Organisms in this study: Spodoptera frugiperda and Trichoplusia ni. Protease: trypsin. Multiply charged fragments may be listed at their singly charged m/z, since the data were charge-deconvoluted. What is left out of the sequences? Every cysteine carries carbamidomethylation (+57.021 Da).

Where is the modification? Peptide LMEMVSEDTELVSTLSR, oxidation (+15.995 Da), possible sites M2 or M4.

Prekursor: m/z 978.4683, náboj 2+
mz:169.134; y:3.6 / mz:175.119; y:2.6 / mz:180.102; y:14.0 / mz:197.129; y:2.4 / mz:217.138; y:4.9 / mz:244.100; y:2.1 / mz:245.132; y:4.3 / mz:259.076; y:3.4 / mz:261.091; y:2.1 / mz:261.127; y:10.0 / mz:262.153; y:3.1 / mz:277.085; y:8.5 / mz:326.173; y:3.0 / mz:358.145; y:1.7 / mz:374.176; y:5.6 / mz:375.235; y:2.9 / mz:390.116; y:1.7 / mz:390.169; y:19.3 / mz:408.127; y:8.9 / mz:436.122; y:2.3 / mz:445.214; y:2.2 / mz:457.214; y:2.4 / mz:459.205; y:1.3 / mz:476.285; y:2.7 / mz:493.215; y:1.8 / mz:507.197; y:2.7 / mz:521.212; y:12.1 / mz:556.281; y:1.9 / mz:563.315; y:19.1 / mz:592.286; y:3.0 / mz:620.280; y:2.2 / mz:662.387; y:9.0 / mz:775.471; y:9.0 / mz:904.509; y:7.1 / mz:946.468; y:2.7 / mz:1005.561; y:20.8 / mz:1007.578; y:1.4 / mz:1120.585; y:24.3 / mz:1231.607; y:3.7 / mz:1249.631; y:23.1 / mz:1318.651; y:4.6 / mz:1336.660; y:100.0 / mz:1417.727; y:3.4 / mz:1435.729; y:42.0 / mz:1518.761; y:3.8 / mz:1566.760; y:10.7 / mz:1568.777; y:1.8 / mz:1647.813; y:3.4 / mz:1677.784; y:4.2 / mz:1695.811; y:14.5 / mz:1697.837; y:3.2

Site = M2; peptide = LM(+15.99)EMVSEDTELVSTLSR. The site that agrees with b3 at 390.169, y14 at 1566.760 and y15 at 1695.811 is M2 and not M4.

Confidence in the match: very strong
Interpreted peaks:
1336.660 → y12
1435.729 → y13
1120.585 → y10
1249.631 → y11
1005.561 → y9
390.169 → b3
563.315 → y5
1695.811 → y15
521.212 → b4
1566.760 → y14
261.127 → b2
775.471 → y7
662.387 → y6
408.127 → internal M(+15.99)EM
277.085 → internal M(+15.99)E
904.509 → y8
1318.651 → y12-H2O
1231.607 → y11-H2O
1417.727 → y13-H2O
259.076 → internal M(+15.99)E-H2O
262.153 → y2
592.286 → a5
326.173 → b3-CH4SO
375.235 → y3
946.468 → p-CH4SO++
476.285 → y4
507.197 → internal M(+15.99)EMV
175.119 → y1
197.129 → b2-CH4SO
457.214 → b4-CH4SO
620.280 → b5
261.091 → internal EM
556.281 → b5-CH4SO
493.215 → a4
390.116 → internal M(+15.99)EM-H2O